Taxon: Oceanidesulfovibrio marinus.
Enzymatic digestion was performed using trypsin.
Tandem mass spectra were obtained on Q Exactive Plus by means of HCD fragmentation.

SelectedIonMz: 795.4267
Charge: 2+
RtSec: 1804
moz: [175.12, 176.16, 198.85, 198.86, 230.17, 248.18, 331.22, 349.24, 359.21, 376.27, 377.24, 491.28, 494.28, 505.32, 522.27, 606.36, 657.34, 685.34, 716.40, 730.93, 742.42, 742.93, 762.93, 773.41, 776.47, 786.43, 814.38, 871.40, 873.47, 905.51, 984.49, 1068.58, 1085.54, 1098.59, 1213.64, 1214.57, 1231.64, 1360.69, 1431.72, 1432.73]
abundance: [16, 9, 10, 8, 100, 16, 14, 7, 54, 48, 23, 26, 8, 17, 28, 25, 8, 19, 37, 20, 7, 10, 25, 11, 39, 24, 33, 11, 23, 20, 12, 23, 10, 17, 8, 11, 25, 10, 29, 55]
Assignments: tag ion at 230.17 | a1 at 331.22 | b1 at 359.21 | y1 at 376.27 | a2 at 494.28 | y2 at 505.32 | b2 at 522.27 | y3 at 606.36 | a3 at 657.34 | b3 at 685.34 | y5 at 776.47 | precursor-18(2+) at 786.43 | b4 at 814.38 | b5 at 871.40 | y6 at 905.51 | b6 at 984.49 | y7 at 1068.58 | b7 at 1085.54 | y8-18 at 1213.64 | b8 at 1214.57 | y8 at 1231.64
Call: (tmt)-EYYEGLTEK(tmt)
Reliability: high, 99%
Molecular formula: C67[13C]8H114N12[15N]2O23; Calculated monoisotopic mass: 1588.8390 Da; Share of listed intensity explained: 60%; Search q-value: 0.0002; Protein: sulfate adenylyltransferase (sat, A0A6P1ZKR7); Precursor neutral mass: 1588.839 Da; Stretches of unproven order: none